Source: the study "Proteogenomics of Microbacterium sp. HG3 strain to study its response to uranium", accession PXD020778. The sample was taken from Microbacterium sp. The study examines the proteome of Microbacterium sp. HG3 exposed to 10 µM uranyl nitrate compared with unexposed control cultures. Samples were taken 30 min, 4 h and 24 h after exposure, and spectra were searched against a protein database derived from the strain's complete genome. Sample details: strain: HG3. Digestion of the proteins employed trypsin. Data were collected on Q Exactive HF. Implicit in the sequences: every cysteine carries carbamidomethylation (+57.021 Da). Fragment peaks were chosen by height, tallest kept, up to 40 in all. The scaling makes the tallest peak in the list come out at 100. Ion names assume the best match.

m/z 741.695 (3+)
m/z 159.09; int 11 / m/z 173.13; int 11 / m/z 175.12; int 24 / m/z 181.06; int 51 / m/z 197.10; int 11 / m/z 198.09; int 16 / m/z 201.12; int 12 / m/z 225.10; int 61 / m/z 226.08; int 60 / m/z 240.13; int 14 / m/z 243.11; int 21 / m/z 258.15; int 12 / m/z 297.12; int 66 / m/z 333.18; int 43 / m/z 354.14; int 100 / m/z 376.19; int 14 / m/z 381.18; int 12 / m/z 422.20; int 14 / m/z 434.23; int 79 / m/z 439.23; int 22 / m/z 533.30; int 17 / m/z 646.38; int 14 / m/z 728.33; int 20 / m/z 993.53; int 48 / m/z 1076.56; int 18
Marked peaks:
333.18 → y3
434.23 → y4
533.30 → y5
646.38 → y6
993.53 → y9
243.11 → b2
258.15 → y2-H2O
1076.56 → y10-CH4SO
225.10 → b2-H2O
226.08 → b2-NH3
297.12 → b3-NH3
354.14 → b4-NH3
173.13 → IS-CO internal
201.12 → IS internal
376.19 → IFD internal
Top candidate: QNAGIFDISHM[+15.9949]AEFLVTGEK
ID confidence: 0.90
Modifications: oxidation on M11
Chemical formula: C98H151N25O32S
Calculated mass: 2222.0678 Da
Matched intensity: 75%
Cleavages seen: 6 of 19
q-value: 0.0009
Order not shown by the fragments: Q1-N2, A3-M11, A12-F14, G18-K20